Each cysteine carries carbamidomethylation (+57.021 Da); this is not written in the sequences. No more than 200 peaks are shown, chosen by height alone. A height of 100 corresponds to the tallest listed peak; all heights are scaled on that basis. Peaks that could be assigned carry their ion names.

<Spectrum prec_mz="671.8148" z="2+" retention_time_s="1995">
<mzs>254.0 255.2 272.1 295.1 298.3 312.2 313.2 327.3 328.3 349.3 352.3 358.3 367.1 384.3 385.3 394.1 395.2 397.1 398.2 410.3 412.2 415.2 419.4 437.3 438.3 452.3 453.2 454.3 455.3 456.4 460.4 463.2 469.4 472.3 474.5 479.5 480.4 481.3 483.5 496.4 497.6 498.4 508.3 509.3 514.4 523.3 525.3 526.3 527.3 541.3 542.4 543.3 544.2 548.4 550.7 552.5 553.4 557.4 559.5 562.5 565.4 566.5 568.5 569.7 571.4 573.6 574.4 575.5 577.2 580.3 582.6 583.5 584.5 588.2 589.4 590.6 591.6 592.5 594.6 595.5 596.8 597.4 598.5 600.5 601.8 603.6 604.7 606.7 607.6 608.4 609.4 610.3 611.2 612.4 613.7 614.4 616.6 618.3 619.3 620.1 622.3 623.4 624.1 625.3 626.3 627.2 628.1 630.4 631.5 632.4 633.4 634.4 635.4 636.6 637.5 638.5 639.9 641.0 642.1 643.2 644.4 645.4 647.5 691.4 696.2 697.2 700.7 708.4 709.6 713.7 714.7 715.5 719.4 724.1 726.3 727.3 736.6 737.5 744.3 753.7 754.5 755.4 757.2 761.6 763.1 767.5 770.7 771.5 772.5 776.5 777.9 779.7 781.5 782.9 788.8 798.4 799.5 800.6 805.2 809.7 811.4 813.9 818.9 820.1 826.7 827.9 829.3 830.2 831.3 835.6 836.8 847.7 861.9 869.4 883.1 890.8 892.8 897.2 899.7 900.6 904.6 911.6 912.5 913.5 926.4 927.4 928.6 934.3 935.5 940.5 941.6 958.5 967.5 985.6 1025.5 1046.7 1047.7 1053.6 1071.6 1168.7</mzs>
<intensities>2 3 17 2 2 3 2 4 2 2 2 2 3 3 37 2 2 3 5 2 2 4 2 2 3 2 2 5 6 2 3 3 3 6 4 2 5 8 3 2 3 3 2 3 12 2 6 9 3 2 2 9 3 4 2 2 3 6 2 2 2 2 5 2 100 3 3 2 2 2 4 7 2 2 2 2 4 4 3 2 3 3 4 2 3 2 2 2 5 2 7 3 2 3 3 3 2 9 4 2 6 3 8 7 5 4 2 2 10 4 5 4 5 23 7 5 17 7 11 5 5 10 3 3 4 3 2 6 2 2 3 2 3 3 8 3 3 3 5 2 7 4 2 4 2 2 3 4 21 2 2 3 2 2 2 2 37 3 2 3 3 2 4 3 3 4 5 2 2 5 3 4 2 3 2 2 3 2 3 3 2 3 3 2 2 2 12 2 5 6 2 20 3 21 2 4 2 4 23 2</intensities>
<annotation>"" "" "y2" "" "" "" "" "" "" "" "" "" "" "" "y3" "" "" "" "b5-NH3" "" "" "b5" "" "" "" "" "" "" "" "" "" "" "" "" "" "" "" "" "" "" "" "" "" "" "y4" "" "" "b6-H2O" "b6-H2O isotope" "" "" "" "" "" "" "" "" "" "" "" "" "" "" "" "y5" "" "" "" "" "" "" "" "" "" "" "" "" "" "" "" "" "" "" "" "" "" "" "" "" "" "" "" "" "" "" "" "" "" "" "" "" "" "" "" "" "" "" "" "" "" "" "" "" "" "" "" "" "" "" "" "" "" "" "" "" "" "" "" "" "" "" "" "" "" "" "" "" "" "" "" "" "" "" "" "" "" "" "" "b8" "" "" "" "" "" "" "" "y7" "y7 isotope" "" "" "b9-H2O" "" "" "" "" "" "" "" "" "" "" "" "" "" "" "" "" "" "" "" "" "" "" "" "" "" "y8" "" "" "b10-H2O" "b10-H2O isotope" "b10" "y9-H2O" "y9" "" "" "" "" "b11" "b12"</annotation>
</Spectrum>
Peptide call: GGS[+27.9949]QGEEVGELPR (45%); else [+27.9949]-GGSQGEEVGELPR (35%)
The site of the modification is ambiguous.

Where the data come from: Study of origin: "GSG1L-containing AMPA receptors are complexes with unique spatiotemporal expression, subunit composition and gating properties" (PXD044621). Species of origin: Rattus norvegicus. Sample details: material: brain membranes; extract: affinity purified protein complexes, in-gel tryptic digest. Protease: trypsin. Instrument of acquisition: LTQ Orbitrap Elite. Expect fragment mass errors of up to 0.5 m/z.